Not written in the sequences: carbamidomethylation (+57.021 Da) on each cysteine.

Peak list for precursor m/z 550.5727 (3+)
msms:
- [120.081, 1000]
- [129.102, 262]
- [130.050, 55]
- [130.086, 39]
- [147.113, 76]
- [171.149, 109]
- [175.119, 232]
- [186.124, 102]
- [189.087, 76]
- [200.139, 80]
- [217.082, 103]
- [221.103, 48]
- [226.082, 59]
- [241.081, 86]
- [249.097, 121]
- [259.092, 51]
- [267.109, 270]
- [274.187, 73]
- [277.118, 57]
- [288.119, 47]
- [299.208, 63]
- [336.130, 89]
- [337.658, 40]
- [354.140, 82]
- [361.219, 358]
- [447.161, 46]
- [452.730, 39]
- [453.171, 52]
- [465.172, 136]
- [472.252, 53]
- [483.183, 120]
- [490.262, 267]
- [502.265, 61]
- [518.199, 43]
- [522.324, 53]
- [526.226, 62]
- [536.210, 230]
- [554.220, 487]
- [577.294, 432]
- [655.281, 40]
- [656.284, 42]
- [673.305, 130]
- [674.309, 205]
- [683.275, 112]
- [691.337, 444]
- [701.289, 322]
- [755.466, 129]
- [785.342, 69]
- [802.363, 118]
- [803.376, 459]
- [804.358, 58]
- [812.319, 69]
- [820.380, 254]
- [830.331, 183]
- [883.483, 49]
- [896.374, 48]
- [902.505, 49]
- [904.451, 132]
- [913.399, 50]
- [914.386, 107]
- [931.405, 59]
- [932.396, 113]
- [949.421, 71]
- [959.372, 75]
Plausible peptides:
#1 Q(deam)HSEAFEENSESVR | 99%
Mods: deamidation on Q1
Precursor mass error: -0.1 ppm
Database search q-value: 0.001
Neutral mass: 1648.696 Da
What each peak is: y(1) = 175.119, y(2) = 274.187, y(3) = 361.219, y(4) = 490.262, y(5) = 577.294, y(6) = 691.337, y(7) = 820.380, y(8) = 949.421, b(2) = 267.109, b(3) = 354.140, b(4) = 483.183, b(5) = 554.220, b(6) = 701.289, b(7) = 830.331, b(8) = 959.372, y(4)-H2O = 472.252, y(6)-NH3 = 674.309, y(6)-NH3 2+ = 337.658, y(7)-H2O = 802.363, y(8)-H2O = 931.405, y(8)-NH3 = 932.396, b(2)-H2O = 249.097, b(3)-H2O = 336.130, b(4)-H2O = 465.172, b(5)-H2O = 536.210, b(6)-H2O = 683.275, b(7)-H2O = 812.319, a(5) = 526.226, int. SE-CO = 189.087, int. SE = 217.082, int. EE-H2O = 241.081, int. EE = 259.092, int. FE = 277.118, int. SEA = 288.119, immonium F = 120.081

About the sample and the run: Sample conditions: organism: Metallosphaera javensis and Candidatus Micrarchaeota ARM-1; material: whole cells; treatment: co-culture with symbiont ARM-1. The proteins underwent trypsin digestion. The peptide ions were fragmented by HCD; the mass spectrometer was Orbitrap Exploris 480.